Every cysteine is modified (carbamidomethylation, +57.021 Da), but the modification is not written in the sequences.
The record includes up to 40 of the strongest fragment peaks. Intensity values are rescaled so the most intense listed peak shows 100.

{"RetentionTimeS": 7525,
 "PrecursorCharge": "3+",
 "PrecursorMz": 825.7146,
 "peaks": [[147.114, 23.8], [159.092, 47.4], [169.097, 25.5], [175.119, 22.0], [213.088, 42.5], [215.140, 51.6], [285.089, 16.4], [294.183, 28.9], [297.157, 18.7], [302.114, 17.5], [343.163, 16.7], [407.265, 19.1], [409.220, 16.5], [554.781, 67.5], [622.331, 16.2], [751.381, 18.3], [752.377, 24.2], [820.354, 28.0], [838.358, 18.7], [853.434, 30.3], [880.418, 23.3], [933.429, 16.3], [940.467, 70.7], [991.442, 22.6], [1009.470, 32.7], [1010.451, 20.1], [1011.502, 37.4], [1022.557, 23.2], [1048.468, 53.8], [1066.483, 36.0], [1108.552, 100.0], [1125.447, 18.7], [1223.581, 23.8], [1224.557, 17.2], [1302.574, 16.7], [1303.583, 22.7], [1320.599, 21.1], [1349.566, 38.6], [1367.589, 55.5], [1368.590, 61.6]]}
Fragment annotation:
| m/z | ion |
|---|---|
| 1108.55 | y10 |
| 940.47 | y8 |
| 554.78 | y10 2+ |
| 1368.59 | b11 13C |
| 1367.59 | b11 |
| 1048.47 | b9-H2O |
| 215.14 | a2 |
| 159.09 | imm(W) |
| 213.09 | int. DP |
| 1349.57 | b11-H2O |
| 1011.50 | y9 |
| 1066.48 | b9 |
| 853.43 | y7 |
| 294.18 | y2 |
| 820.35 | b7-H2O |
| 169.10 | int. PA |
| 752.38 | y6 |
| 1223.58 | y11 |
| 147.11 | y1 |
| 407.27 | y3 |
| 838.36 | b7 |
| 302.11 | int. DW |
| 933.43 | b8-H2O |
Candidate: EIAEEHELDWDPASTETDLFK, secure
Modified residues: none
Elemental formula: C109H159N25O41
Calculated monoisotopic mass: 2474.1125 Da
Precursor mass error: +3.8 ppm
Share of listed intensity explained: 73%
Cleavages seen: 11 of 20
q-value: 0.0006
Observed mass: 2474.122 Da

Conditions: The sample analysed here came from Arabidopsis thaliana. Protein cleavage by trypsin.